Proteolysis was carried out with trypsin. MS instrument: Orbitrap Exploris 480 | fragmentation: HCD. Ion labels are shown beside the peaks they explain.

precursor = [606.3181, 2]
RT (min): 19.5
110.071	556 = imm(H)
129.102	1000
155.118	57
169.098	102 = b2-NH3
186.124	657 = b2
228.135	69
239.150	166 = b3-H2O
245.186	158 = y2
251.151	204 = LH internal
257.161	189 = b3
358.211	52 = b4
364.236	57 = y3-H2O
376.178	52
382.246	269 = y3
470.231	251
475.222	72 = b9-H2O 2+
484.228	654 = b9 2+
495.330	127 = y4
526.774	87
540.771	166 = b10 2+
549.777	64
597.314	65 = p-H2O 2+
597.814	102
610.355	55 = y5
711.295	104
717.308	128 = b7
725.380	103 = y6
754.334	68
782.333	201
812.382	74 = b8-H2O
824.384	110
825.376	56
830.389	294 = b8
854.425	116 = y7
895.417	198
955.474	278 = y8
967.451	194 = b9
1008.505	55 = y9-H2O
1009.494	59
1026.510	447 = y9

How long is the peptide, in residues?
The peptide has 11 residues.

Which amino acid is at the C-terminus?
Leucine or isoleucine, L/I.

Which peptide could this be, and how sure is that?
1. GKATEDDLHLL 0.99

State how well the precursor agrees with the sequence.
The theoretical value, m/z 606.3170, yields a relative error of +1.9 ppm.

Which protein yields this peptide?
NADH-quinone oxidoreductase subunit F (SAMN02745218_01106, A0A1M4XJ69, Desulfofundulus australicus), residues 507 to 517.

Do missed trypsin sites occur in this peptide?
The chain stayed uncut after K2, which makes 1.

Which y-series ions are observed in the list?
y2, y3, y4, y5, y6, y7, y8 and y9.